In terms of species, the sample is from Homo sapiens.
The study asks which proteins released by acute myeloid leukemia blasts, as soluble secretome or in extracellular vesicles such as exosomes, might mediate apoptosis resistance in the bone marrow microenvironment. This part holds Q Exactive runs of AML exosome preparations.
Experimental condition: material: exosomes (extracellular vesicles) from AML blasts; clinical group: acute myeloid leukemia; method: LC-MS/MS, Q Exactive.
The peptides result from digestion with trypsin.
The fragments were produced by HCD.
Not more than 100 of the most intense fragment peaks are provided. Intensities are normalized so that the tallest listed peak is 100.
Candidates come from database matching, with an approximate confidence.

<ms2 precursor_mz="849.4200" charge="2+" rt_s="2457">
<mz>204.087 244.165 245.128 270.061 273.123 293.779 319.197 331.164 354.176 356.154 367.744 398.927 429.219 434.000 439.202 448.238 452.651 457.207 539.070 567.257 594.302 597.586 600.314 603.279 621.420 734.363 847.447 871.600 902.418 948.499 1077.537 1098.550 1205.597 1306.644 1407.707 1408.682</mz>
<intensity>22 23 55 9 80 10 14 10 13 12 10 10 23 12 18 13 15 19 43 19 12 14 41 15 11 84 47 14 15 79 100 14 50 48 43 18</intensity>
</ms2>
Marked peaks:
319.197 y3
448.238 y4
734.363 y7
847.447 y8
948.499 y9
1077.537 y10
1205.597 y11
1306.644 y12
1407.707 y13
594.302 y11-H2O²⁺
273.123 b2-H2O
603.279 b5-H2O
Suggested sequence: [+42.0106]-TFTTQETITNAETAK (99%)
Mods: acetylation on the N-terminus | Calculated mass: 1696.8156 Da | Error: +5.8 ppm | Explained intensity: 56% | Bond coverage: 9 of 14 | From protein: Glucose-6-phosphate isomerase (GPI, P06744) | Measured neutral mass: 1696.825 Da